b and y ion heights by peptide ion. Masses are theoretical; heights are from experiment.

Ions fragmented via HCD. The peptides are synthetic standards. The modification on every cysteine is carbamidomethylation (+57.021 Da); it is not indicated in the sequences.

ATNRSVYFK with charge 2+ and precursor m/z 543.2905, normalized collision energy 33
-----
(147.113 m/z, 45.2) y1
(173.092 m/z, 3.0) b2
(294.181 m/z, 37.6) y2
(315.172 m/z, 2.1) b6^2
(396.704 m/z, 1.4) b7^2
(443.236 m/z, 5.9) b4
(457.245 m/z, 11.2) y3
(457.248 m/z, 11.2) y7^2
(507.772 m/z, 5.4) y8^2
(530.268 m/z, 10.8) b5
(629.337 m/z, 49.9) b6
(643.345 m/z, 2.6) y5
(792.400 m/z, 100.0) b7
(799.446 m/z, 1.2) y6
(913.489 m/z, 6.7) y7
(939.468 m/z, 35.8) b8
(1014.537 m/z, 1.9) y8
-----

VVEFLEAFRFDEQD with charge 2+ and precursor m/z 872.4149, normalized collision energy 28
-----
(134.045 m/z, 3.2) y1
(199.144 m/z, 84.2) b2
(262.103 m/z, 28.7) y2
(328.187 m/z, 68.1) b3
(391.146 m/z, 5.3) y3
(475.255 m/z, 36.6) b4
(506.173 m/z, 3.9) y4
(546.298 m/z, 1.7) b9^2
(588.339 m/z, 19.3) b5
(653.241 m/z, 9.1) y5
(708.825 m/z, 3.6) y11^2
(717.382 m/z, 10.5) b6
(741.867 m/z, 3.2) b12^2
(773.346 m/z, 2.7) y12^2
(788.419 m/z, 13.1) b7
(809.342 m/z, 46.9) y6
(935.487 m/z, 3.2) b8
(956.411 m/z, 51.1) y7
(1027.448 m/z, 71.8) y8
(1091.588 m/z, 30.6) b9
(1156.491 m/z, 100.0) y9
(1238.657 m/z, 9.2) b10
(1269.575 m/z, 50.8) y10
(1353.684 m/z, 17.0) b11
(1416.643 m/z, 34.0) y11
(1482.726 m/z, 24.5) b12
(1545.686 m/z, 25.6) y12
-----

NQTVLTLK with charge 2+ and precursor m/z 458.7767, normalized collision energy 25
-----
(147.113 m/z, 9.3) y1
(243.109 m/z, 35.3) b2
(260.197 m/z, 10.4) y2
(287.202 m/z, 0.3) y5^2
(337.726 m/z, 0.5) y6^2
(344.156 m/z, 4.0) b3
(361.245 m/z, 24.3) y3
(401.755 m/z, 4.6) y7^2
(443.225 m/z, 1.0) b4
(474.329 m/z, 25.1) y4
(556.309 m/z, 0.6) b5
(573.397 m/z, 29.0) y5
(674.445 m/z, 100.0) y6
(802.503 m/z, 3.6) y7
-----

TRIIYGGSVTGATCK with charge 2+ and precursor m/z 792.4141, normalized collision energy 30
-----
(147.113 m/z, 29.3) y1
(258.156 m/z, 17.1) b2
(307.143 m/z, 100.0) y2
(408.191 m/z, 80.3) y3
(474.269 m/z, 6.1) b9^2
(479.228 m/z, 15.5) y4
(484.324 m/z, 17.8) b4
(524.793 m/z, 9.5) b10^2
(536.250 m/z, 44.2) y5
(553.304 m/z, 5.9) b11^2
(588.822 m/z, 9.3) b12^2
(637.297 m/z, 40.9) y6
(639.346 m/z, 6.7) b13^2
(647.388 m/z, 25.6) b5
(736.366 m/z, 11.1) y7
(761.430 m/z, 7.1) b7
(848.462 m/z, 22.4) b8
(880.419 m/z, 7.2) y9
(937.441 m/z, 26.5) y10
(947.531 m/z, 36.3) b9
(1048.579 m/z, 34.0) b10
(1100.504 m/z, 23.2) y11
(1105.600 m/z, 26.2) b11
(1176.637 m/z, 70.3) b12
(1213.588 m/z, 7.4) y12
(1277.685 m/z, 54.5) b13
(1326.672 m/z, 16.3) y13
(1437.715 m/z, 18.3) b14
-----

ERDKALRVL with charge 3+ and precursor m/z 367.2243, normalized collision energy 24
-----
(132.102 m/z, 7.3) y1
(231.170 m/z, 2.5) y2
(250.681 m/z, 3.1) y4^2
(265.140 m/z, 1.9) b4^2
(286.151 m/z, 3.3) b2
(286.200 m/z, 14.8) y5^2
(300.659 m/z, 30.9) b5^2
(350.247 m/z, 18.5) y6^2
(357.201 m/z, 3.0) b6^2
(387.271 m/z, 34.7) y3
(401.178 m/z, 21.7) b3
(407.761 m/z, 1.7) y7^2
(435.251 m/z, 8.3) b7^2
(484.785 m/z, 15.3) b8^2
(485.811 m/z, 2.9) y8^2
(500.355 m/z, 100.0) y4
(529.273 m/z, 42.5) b4
(571.393 m/z, 59.7) y5
(600.310 m/z, 3.0) b5
-----

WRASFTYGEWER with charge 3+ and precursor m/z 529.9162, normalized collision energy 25
-----
(175.119 m/z, 7.3) y1
(245.624 m/z, 2.8) y3^2
(304.162 m/z, 6.9) y2
(310.145 m/z, 0.8) y4^2
(324.666 m/z, 1.2) b5^2
(338.656 m/z, 3.7) y5^2
(343.188 m/z, 1.7) b2
(375.190 m/z, 8.2) b6^2
(414.225 m/z, 0.3) b3
(420.188 m/z, 18.5) y6^2
(456.722 m/z, 2.7) b7^2
(470.712 m/z, 2.7) y7^2
(485.233 m/z, 1.8) b8^2
(490.241 m/z, 36.9) y3
(501.257 m/z, 4.4) b4
(549.754 m/z, 1.0) b9^2
(619.283 m/z, 19.8) y4
(642.793 m/z, 0.3) b10^2
(648.325 m/z, 20.6) b5
(676.305 m/z, 100.0) y5
(701.331 m/z, 0.4) y11^2
(749.373 m/z, 48.3) b6
(839.368 m/z, 33.1) y6
(912.436 m/z, 11.2) b7
(940.416 m/z, 3.5) y7
(969.458 m/z, 5.6) b8
(1098.500 m/z, 3.1) b9
-----

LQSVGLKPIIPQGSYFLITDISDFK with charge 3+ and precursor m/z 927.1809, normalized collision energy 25
-----
(147.113 m/z, 3.7) y1
(242.150 m/z, 21.0) b2
(294.181 m/z, 9.2) y2
(329.182 m/z, 6.1) b3
(409.208 m/z, 4.1) y3
(485.272 m/z, 3.5) b5
(496.240 m/z, 9.1) y4
(598.356 m/z, 8.1) b6
(609.324 m/z, 5.6) y5
(709.922 m/z, 5.9) b14^2
(724.351 m/z, 11.9) y6
(791.454 m/z, 7.0) b15^2
(825.399 m/z, 33.4) y7
(865.935 m/z, 100.0) y15^2
(922.477 m/z, 12.2) y16^2
(936.588 m/z, 7.8) b9
(938.483 m/z, 40.0) y8
(1028.596 m/z, 6.6) b19^2
(1049.672 m/z, 63.6) b10
(1051.567 m/z, 25.0) y9
(1176.646 m/z, 10.6) y21^2
(1198.635 m/z, 23.3) y10
(1269.696 m/z, 26.4) y23^2
(1361.699 m/z, 5.5) y11
(1505.752 m/z, 9.1) y13
(1730.864 m/z, 4.3) y15
-----

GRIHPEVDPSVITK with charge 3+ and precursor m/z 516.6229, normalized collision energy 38
-----
(147.113 m/z, 18.5) y1
(214.130 m/z, 8.6) b2
(232.640 m/z, 5.7) b4^2
(248.160 m/z, 29.4) y2
(281.166 m/z, 5.1) b5^2
(322.703 m/z, 3.7) y6^2
(327.214 m/z, 4.0) b3
(345.688 m/z, 30.5) b6^2
(361.245 m/z, 11.9) y3
(395.222 m/z, 7.0) b7^2
(452.735 m/z, 49.3) b8^2
(460.313 m/z, 3.5) y4
(464.273 m/z, 100.0) b4
(494.271 m/z, 0.4) y9^2
(501.262 m/z, 9.4) b9^2
(542.798 m/z, 2.4) y10^2
(544.778 m/z, 15.6) b10^2
(547.345 m/z, 4.3) y5
(561.326 m/z, 1.0) b5
(594.312 m/z, 1.7) b11^2
(611.327 m/z, 1.7) y11^2
(644.398 m/z, 29.2) y6
(690.368 m/z, 9.0) b6
(759.425 m/z, 5.3) y7
(789.437 m/z, 5.3) b7
(858.493 m/z, 5.3) y8
(904.464 m/z, 23.1) b8
(987.536 m/z, 3.1) y9
(1084.589 m/z, 0.7) y10
(1088.548 m/z, 4.2) b10
(1187.617 m/z, 3.2) b11
-----

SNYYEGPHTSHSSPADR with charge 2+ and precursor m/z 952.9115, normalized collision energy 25
-----
(175.119 m/z, 70.7) y1
(365.146 m/z, 37.2) b3
(458.236 m/z, 35.9) y4
(545.268 m/z, 26.6) y5
(596.279 m/z, 37.0) y11^2
(624.789 m/z, 81.6) y12^2
(632.300 m/z, 27.3) y6
(689.311 m/z, 19.5) y13^2
(769.359 m/z, 32.1) y7
(770.842 m/z, 47.9) y14^2
(852.374 m/z, 29.7) y15^2
(856.391 m/z, 62.2) y8
(948.385 m/z, 23.6) b8
(957.438 m/z, 33.3) y9
(1049.432 m/z, 32.2) b9
(1094.497 m/z, 18.4) y10
(1136.464 m/z, 31.2) b10
(1191.550 m/z, 47.8) y11
(1248.572 m/z, 100.0) y12
(1377.614 m/z, 24.5) y13
(1447.587 m/z, 29.7) b13
(1730.704 m/z, 60.3) b16
-----